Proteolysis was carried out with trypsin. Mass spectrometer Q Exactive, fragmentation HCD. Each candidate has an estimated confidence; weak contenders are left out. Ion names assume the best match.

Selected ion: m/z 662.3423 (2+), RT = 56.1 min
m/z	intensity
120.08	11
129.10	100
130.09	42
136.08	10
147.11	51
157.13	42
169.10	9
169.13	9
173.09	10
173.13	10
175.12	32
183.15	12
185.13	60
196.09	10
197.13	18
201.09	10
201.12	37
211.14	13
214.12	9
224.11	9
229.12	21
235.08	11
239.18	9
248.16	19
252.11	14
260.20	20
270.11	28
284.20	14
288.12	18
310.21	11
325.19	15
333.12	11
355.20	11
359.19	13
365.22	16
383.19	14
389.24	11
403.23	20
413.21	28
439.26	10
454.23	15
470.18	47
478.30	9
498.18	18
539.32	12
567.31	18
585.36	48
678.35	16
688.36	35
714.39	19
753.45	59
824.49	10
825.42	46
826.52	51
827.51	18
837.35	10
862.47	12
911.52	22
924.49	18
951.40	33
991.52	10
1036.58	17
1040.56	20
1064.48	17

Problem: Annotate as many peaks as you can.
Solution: 147.11 = y1+ +K, 260.20 = y2+ +L, 498.18 = b4+, 837.35 = b7+ +PIE, 951.40 = b8+ +N, 1064.48 = b9+ +L, 129.10 = y1-H2O+, 130.09 = y1-NH3+, 333.12 = a3+, 470.18 = a4+

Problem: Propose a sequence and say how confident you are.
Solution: MDNHPIENLLK, probability 99%

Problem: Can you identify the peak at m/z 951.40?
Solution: m/z: 951.40 | Ion: b8+ | Description: the first 8 residues (MDNHPIEN), charge 1+

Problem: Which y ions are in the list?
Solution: y1 and y2.

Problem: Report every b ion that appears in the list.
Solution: b4, b7, b8 and b9.